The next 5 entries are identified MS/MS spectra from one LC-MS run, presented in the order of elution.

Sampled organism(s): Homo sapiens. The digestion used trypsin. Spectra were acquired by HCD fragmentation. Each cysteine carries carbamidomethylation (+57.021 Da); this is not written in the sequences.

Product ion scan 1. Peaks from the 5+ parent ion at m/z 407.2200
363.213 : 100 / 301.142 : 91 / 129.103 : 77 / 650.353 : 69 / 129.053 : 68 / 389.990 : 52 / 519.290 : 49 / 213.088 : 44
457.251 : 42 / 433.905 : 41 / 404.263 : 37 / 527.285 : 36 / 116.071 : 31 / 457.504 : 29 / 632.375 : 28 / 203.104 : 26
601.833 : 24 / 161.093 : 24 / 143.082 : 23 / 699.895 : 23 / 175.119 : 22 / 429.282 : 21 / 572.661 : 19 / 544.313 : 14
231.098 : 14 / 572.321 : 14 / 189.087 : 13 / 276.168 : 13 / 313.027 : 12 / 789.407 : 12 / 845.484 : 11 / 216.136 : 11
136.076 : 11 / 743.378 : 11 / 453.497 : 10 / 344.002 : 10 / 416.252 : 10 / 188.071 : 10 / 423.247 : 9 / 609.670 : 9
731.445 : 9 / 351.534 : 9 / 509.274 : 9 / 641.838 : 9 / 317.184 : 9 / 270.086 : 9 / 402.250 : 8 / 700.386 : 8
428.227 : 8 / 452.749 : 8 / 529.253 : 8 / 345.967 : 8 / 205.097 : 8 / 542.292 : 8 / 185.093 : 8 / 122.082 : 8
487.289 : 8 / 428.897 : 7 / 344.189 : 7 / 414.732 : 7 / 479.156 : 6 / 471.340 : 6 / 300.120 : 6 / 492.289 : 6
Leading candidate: STETSKVPDNKNVLDKTR
Estimated probability: 0.99
Matched intensity: 40%
Assigned peaks: 175.119 (y1), 276.168 (y2), 404.263 (y3), 519.290 (y4), 632.375 (y5), 731.445 (y6), 845.484 (y7), 423.247 (y7^2), 487.289 (y8^2), 544.313 (y9^2), 363.213 (y9^3), 601.833 (y10^2), 650.353 (y11^2), 433.905 (y11^3), 699.895 (y12^2), 572.321 (y15^3), 189.087 (b2), 414.732 (y7-NH3^2), 641.838 (y11-NH3^2), 300.120 (b3-H2O), 161.093 (a2), 317.184 (int TSK), 416.252 (int TSKV)

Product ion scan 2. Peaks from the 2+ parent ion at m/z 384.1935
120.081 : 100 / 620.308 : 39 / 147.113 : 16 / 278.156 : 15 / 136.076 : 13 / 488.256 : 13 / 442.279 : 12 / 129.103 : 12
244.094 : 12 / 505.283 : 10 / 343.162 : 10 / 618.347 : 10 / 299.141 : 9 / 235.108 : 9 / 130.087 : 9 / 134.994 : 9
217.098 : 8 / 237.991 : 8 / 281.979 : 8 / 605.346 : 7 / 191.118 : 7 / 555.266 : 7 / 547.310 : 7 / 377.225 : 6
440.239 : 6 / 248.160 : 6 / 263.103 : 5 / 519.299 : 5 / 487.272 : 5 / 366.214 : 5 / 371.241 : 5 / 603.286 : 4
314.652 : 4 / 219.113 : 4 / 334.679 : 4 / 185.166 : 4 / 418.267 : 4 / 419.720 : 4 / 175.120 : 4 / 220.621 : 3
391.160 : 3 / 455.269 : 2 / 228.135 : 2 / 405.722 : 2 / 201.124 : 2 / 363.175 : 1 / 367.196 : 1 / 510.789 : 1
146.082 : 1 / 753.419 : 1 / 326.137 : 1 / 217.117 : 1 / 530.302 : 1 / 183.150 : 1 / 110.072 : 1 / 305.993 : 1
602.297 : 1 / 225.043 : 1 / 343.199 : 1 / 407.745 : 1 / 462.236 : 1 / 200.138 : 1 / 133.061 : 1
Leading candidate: FDQVMK
Estimated probability: 0.99
Matched intensity: 59%
Assigned peaks: 147.113 (y1), 278.156 (y2), 377.225 (y3), 505.283 (y4), 620.308 (y5), 263.103 (b2), 391.160 (b3), 129.103 (y1-H2O), 130.087 (y1-NH3), 487.272 (y4-H2O), 488.256 (y4-NH3), 602.297 (y5-H2O), 603.286 (y5-NH3), 235.108 (a2), 200.138 (int QV-CO), 228.135 (int QV), 244.094 (int DQ), 343.162 (int DQV), 120.081 (Imm-F)

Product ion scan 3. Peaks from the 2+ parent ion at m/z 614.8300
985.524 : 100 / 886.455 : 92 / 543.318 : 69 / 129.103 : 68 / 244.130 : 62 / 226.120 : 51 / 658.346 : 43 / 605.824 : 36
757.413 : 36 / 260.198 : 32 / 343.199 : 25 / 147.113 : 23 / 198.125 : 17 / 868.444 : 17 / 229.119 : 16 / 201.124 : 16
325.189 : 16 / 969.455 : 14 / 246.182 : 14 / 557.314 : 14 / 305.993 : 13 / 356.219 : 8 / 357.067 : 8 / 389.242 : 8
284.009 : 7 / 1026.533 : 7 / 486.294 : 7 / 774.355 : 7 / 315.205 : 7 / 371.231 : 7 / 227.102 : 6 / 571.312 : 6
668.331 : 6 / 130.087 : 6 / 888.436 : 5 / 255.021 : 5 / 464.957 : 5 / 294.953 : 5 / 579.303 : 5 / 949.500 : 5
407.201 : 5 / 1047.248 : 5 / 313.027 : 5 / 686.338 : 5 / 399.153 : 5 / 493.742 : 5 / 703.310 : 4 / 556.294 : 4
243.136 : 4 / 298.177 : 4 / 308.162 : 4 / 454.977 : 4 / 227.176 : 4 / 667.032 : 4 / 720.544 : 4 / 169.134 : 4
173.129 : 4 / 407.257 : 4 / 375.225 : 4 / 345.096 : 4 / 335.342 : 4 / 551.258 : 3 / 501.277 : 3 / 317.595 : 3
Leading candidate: N(+0.98)KVEVDGPELK
Estimated probability: 0.99
Matched intensity: 80%
Assigned peaks: 147.113 (y1), 260.198 (y2), 389.242 (y3), 486.294 (y4), 543.318 (y5), 658.346 (y6), 757.413 (y7), 886.455 (y8), 985.524 (y9), 557.314 (y10^2), 244.130 (b2), 343.199 (b3), 571.312 (b5), 686.338 (b6), 969.455 (b9), 129.103 (y1-H2O), 130.087 (y1-NH3), 371.231 (y3-H2O), 868.444 (y8-H2O), 226.120 (b2-H2O), 227.102 (b2-NH3), 325.189 (b3-H2O), 668.331 (b6-H2O), 315.205 (a3), 605.824 (p-H2O^2), 201.124 (int VE-CO), 229.119 (int VE), 243.136 (int EL), 399.153 (int DGPE)

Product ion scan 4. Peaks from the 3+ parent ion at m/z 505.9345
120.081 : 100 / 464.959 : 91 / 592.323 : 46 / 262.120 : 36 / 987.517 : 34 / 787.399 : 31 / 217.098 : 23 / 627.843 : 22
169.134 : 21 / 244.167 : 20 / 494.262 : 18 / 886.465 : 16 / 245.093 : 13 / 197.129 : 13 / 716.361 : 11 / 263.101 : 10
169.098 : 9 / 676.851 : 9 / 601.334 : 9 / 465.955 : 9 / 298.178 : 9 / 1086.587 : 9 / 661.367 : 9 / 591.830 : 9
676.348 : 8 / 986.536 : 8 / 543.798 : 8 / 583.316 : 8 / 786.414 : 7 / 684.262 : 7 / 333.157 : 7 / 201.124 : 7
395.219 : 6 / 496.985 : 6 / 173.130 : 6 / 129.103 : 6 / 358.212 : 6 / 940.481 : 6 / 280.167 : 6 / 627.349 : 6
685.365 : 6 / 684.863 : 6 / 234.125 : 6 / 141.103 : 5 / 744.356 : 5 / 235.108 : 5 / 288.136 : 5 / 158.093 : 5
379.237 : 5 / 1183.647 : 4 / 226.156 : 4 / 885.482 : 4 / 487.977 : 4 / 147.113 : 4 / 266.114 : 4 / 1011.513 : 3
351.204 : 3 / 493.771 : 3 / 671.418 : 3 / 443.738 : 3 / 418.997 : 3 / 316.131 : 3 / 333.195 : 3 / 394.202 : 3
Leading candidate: FNAPVTVADKN(+0.98)NPK
Estimated probability: 0.95
Matched intensity: 66%
Assigned peaks: 147.113 (y1), 244.167 (y2), 358.212 (y3), 601.334 (y5), 716.361 (y6), 787.399 (y7), 394.202 (y7^2), 886.465 (y8), 443.738 (y8^2), 987.517 (y9), 494.262 (y9^2), 1086.587 (y10), 543.798 (y10^2), 1183.647 (y11), 592.323 (y11^2), 395.219 (y11^3), 627.843 (y12^2), 684.863 (y13^2), 262.120 (b2), 333.157 (b3), 129.103 (y1-H2O), 226.156 (y2-H2O), 583.316 (y11-H2O^2), 245.093 (b2-NH3), 316.131 (b3-NH3), 234.125 (a2), 141.103 (int AP-CO), 169.098 (int AP), 169.134 (int PV-CO), 173.130 (int VT-CO), 197.129 (int PV), 201.124 (int VT), 280.167 (int PVT-H2O), 298.178 (int PVT), 120.081 (Imm-F), 685.365 (y13^2+i)

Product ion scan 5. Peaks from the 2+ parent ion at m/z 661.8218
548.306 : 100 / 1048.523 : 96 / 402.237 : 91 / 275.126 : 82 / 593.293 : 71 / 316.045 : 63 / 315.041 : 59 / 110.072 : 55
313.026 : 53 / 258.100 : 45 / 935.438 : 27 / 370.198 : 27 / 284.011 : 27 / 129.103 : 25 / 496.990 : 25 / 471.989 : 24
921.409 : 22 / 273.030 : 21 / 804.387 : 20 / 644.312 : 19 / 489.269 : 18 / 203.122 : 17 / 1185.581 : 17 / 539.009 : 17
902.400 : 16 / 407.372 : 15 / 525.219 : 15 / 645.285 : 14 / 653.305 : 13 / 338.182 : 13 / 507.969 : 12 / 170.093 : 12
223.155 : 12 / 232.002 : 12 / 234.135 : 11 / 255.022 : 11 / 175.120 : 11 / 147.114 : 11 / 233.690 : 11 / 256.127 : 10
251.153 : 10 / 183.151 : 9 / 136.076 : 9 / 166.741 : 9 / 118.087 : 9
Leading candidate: HHLMEWSPGTK
Estimated probability: 0.99
Matched intensity: 48%
Assigned peaks: 147.114 (y1), 402.237 (y4), 489.269 (y5), 338.182 (y6^2), 804.387 (y7), 935.438 (y8), 1048.523 (y9), 1185.581 (y10), 593.293 (y10^2), 275.126 (b2), 921.409 (b7), 129.103 (y1-H2O), 370.198 (b3-H2O), 653.305 (p-NH3^2), 223.155 (int HL-CO), 251.153 (int HL), 110.072 (Imm-H)